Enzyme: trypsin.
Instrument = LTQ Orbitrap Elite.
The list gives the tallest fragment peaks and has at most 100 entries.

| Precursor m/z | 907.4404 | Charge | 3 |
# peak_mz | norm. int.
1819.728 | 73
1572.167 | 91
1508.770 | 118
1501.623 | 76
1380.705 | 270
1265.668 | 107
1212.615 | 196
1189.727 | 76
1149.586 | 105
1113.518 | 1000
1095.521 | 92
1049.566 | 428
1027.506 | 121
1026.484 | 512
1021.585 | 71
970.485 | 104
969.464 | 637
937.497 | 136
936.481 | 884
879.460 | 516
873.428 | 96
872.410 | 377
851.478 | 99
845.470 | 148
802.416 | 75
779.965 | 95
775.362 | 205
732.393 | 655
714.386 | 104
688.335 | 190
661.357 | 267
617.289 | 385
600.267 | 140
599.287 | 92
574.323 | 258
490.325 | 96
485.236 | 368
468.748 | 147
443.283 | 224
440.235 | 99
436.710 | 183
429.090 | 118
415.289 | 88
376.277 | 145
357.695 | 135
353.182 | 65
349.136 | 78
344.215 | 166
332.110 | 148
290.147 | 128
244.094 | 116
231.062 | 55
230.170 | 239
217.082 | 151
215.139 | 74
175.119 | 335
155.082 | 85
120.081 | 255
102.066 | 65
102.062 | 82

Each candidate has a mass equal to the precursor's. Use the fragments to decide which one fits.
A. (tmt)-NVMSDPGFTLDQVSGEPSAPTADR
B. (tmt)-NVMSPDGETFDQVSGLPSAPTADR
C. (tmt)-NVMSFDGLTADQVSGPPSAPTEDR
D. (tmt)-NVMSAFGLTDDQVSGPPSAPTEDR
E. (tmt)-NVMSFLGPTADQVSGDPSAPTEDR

Option D.

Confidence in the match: 0.99
Fragment annotation: 1113.52 -> y11; 936.48 -> b7; 732.39 -> b5; 969.46 -> y9; 879.46 -> b6; 1026.48 -> y10; 1049.57 -> b8; 617.29 -> y5; 872.41 -> y8; 485.24 -> y9^2; 175.12 -> y1; 661.36 -> b4; 574.32 -> b3; 120.08 -> F immonium; 230.17 -> intact tag; 443.28 -> b2; 775.36 -> y7; 436.71 -> y8^2; 344.22 -> b1; 217.08 -> internal-TD; 332.11 -> internal-TDD; 600.27 -> y5-17; 290.15 -> y2; 244.09 -> internal-DQ; 714.39 -> b5-18; 415.29 -> a2; 155.08 -> internal-GP; 215.14 -> internal-LT; 353.18 -> internal-PPSA; 231.06 -> internal-DD